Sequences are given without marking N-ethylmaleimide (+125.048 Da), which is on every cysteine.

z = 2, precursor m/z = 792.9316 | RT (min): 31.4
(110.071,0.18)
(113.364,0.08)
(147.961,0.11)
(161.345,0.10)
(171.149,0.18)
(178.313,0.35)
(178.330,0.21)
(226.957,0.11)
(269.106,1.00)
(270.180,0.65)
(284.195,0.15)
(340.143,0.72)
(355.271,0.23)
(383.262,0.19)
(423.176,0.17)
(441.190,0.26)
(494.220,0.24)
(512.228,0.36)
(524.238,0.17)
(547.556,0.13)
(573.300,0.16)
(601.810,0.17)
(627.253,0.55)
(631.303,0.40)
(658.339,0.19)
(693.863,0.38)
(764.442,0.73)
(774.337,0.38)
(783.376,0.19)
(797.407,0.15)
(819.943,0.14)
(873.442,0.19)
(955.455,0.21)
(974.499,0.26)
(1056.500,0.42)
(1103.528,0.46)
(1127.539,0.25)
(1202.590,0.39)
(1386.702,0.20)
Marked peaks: 631.303 [y6] | 873.442 [y8] | 974.499 [y9] | 1103.528 [y10] | 1202.590 [y11] | 601.810 [y11(2+)] | 658.339 [y12(2+)] | 1386.702 [y13] | 693.863 [y13(2+)] | 270.180 [b3] | 383.262 [b4] | 171.149 [a2] | 355.271 [a4] | 284.195 [internal VAI]
Putative peptide: VVAIVETNKPDNTGK (0.99)
Calculated monoisotopic mass: 1583.8519 Da | Explained intensity: 35% | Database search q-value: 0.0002 | Measured neutral mass: 1583.849 Da | Order not shown by the fragments: N8-K9, P10-K15
Likely interfering peptide: EVDLATSASHPETAR, 2+, precursor 792.38. Ions: 573.300 [y5] | 955.455 [y9] | 1056.500 [y10] | 1127.539 [y11]

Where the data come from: Species in the dataset: Yarrowia lipolytica and Rhodotorula toruloides. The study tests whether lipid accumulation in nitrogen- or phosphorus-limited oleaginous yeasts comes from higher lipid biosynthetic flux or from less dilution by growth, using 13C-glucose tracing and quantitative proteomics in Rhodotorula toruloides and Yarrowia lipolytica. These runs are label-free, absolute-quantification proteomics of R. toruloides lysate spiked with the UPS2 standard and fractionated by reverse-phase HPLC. The peptides come from proteins digested with trypsin. Fragment ions were generated by HCD.